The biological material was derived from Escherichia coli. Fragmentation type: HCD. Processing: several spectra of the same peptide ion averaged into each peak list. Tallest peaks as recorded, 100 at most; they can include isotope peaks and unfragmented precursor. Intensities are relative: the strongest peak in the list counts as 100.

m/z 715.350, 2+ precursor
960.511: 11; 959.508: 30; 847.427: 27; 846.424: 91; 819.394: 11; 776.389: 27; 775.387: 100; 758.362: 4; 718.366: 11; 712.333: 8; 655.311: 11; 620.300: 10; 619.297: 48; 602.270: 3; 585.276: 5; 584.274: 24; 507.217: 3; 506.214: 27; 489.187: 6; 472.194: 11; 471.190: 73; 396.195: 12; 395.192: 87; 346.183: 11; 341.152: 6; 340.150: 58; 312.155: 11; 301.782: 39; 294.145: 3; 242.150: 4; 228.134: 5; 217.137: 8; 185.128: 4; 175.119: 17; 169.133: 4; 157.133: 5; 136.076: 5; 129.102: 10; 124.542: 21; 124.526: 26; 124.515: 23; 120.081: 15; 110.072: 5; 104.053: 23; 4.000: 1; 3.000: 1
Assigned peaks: imm. M at 104.053, int(LA-CO) at 157.133, y1 at 175.119, int(LA) at 185.128, int(AGV) at 228.134, int(LAG) at 242.150, a3 at 312.155, b3 at 340.150, b3 isotope at 341.152, y3 at 346.183, b4 at 471.190, b4 isotope at 472.194, y4-NH3 at 489.187, y4 at 506.214, y4 isotope at 507.217, b5 at 584.274, b5 isotope at 585.276, y5-NH3 at 602.270, y5 at 619.297, y5 isotope at 620.300, b6 at 655.311, b7 at 712.333, y6 at 718.366, y7-NH3 at 758.362, y7 at 775.387, y7 isotope at 776.389, y8 at 846.424, y8 isotope at 847.427, y9 at 959.508, y9 isotope at 960.511
Proposed sequence: Q(-17.03)DLMLAGVIC(+57.02)GNR
P(correct): 0.99
Mods: cyclisation to pyroglutamate on Q1 and carbamidomethylation on C10; Monoisotopic mass: 1428.6854 Da; Share of listed intensity explained: 71%; Bonds covered: 9 of 12; Protein: Phenylalanine--tRNA ligase beta subunit (pheT, P07395); Organism: Escherichia coli